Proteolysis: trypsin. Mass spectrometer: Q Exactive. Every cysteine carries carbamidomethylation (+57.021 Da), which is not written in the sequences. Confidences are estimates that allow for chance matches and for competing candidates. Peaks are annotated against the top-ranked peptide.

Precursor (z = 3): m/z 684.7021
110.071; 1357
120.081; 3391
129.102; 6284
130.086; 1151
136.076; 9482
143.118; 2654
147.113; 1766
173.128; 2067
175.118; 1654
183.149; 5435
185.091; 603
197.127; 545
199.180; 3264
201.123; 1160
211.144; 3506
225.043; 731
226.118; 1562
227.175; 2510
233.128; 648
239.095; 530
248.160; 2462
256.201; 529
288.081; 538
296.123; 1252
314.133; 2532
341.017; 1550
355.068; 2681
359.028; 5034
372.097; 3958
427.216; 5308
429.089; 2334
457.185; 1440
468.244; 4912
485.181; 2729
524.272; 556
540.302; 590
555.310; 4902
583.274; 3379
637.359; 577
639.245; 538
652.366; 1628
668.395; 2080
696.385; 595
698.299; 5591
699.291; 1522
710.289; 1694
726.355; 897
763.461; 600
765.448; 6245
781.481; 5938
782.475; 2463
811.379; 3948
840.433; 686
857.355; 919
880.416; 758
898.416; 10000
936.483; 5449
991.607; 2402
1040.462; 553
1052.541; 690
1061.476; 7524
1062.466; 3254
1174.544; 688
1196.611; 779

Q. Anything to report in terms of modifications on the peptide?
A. Negative.

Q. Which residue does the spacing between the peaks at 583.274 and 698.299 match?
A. The difference is 115.025, which corresponds to aspartate (D), residue mass 115.027.

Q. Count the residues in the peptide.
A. The peptide has 18 residues.

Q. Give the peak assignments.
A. 129.102 y1-H2O, 130.086 y1-NH3, 136.076 imm(Y), 147.113 y1, 173.128 int SI-CO, 183.149 int LP-CO, 185.091 int PS, 199.180 a2, 201.123 int SI, 211.144 int LP, 227.175 b2, 248.160 y2, 288.081 int DDG, 296.123 int PSE-H2O, 314.133 int PSE, 427.216 int PSEL, 468.244 y4, 524.272 int PSELP, 583.274 y5, 668.395 b6, 698.299 y6, 763.461 b7-H2O, 781.481 b7, 811.379 y7, 898.416 y8, 991.607 b9, 1061.476 y9

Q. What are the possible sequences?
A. LIKPSELPIYSIDDGYTK (99%)

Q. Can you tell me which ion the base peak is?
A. Identity of m/z 898.416: y8 - the last 8 residues (SIDDGYTK), charge 1+.

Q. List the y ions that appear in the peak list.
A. y1, y2, y4, y5, y6, y7, y8 and y9.

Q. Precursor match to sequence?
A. By calculation the m/z is 684.7015, which means an error of +0.9 ppm.